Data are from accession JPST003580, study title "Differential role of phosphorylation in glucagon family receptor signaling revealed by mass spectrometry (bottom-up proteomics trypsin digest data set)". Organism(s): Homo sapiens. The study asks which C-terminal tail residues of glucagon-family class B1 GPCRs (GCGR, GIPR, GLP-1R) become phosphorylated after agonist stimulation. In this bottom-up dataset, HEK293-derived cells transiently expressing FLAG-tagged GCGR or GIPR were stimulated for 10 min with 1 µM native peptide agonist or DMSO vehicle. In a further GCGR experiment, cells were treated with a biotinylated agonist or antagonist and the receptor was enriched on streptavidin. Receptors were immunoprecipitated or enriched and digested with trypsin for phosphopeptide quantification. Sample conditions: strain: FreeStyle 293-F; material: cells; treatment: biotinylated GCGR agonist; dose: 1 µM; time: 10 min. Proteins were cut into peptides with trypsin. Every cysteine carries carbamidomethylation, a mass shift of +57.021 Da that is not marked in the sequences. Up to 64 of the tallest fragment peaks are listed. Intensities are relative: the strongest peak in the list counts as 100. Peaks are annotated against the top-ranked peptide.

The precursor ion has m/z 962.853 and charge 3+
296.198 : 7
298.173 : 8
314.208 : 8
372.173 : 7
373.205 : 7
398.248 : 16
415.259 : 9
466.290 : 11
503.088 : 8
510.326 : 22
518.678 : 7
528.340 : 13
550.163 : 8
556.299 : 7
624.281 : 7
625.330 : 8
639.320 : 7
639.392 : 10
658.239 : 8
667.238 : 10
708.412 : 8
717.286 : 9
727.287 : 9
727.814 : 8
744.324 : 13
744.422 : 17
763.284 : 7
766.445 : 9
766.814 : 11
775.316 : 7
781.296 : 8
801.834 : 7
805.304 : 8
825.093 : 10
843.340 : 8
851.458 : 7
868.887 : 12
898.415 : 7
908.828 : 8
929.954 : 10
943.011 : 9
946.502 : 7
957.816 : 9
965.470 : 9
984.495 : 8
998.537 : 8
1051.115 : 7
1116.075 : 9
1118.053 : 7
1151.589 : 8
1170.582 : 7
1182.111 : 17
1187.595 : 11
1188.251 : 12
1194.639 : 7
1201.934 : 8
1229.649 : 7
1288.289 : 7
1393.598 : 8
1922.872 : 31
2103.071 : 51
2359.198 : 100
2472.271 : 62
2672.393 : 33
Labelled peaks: 744.42 (y6) | 2103.07 (y18) | 1116.08 (y19++) | 1151.59 (y20++) | 2359.20 (y21) | 2472.27 (y22) | 2672.39 (y24) | 415.26 (b4) | 528.34 (b5) | 298.17 (b3-H2O) | 510.33 (b5-H2O) | 766.45 (b8-H2O) | 296.20 (internal LTV-H2O) | 314.21 (internal LTV)
What it could be:
1) TLTVLGAQPDLLSYEDLELAVGHLYR | good, 90%
Chemical formula: C131H208N32O41
Theoretical neutral mass: 2885.5175 Da
Cleavages seen: 7 of 25
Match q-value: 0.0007
Protein match: MMS19 nucleotide excision repair protein homolog (MMS19, Q96T76)
Position in protein: 466-491
Observed mass: 2885.537 Da
Order taken from the database: T1-L2, T3-V4, P9-A20, V21-R26